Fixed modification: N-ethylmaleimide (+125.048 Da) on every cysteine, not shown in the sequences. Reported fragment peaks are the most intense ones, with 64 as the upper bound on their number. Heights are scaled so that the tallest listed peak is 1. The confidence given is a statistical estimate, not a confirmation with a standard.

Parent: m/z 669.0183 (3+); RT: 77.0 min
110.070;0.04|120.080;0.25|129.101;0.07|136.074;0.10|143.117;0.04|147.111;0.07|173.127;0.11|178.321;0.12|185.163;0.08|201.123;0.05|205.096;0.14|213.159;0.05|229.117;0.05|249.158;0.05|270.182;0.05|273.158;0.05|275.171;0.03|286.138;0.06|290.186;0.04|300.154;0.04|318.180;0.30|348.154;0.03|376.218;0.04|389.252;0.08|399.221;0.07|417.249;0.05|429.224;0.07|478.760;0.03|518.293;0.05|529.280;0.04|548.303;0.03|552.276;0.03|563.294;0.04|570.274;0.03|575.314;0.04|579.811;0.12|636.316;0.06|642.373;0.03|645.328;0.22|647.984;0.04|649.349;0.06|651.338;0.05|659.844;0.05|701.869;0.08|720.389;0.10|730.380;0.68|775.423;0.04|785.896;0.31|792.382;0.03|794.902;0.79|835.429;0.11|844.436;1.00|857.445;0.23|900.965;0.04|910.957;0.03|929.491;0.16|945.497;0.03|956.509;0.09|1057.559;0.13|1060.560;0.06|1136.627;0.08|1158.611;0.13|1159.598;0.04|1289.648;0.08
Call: FGIVEGLMTTVHATTATQK 99%
Modified residues: none
Monoisotopic mass: 2004.0350 Da
Precursor mass error: -1.0 ppm
Matched intensity: 85%
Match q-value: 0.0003
Residues whose order the peaks leave open: T15-A16
What each peak is:
y1 147.11
y2 275.17
y3 376.22
y5 548.30
y6 649.35
y7 720.39
y8 857.45
y8++ 429.22
y9 956.51
y9++ 478.76
y10 1057.56
y10++ 529.28
y11 1158.61
y11++ 579.81
y12 1289.65
y12++ 645.33
y13++ 701.87
y14++ 730.38
y15++ 794.90
y16++ 844.44
y16+++ 563.29
y18++ 929.49
b2 205.10
b3 318.18
b4 417.25
y1-H2O 129.10
y12-H2O++ 636.32
y15-H2O++ 785.90
y16-H2O++ 835.43
a3 290.19
a4 389.25
int. TV-CO 173.13
int. IV-CO 185.16
int. TV 201.12
int. IV 213.16
int. VE 229.12
int. GIV 270.18
int. VEG 286.14
int. EGL 300.15
int. GIVE 399.22
Imm-H 110.07
Imm-F 120.08

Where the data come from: The study's record names Yarrowia lipolytica and Rhodotorula toruloides. Conditions of this sample: strain: IFO0880; material: cells; method: label-free data-dependent acquisition, Orbitrap Fusion Lumos. Protein cleavage by trypsin. Which fragmentation method? HCD.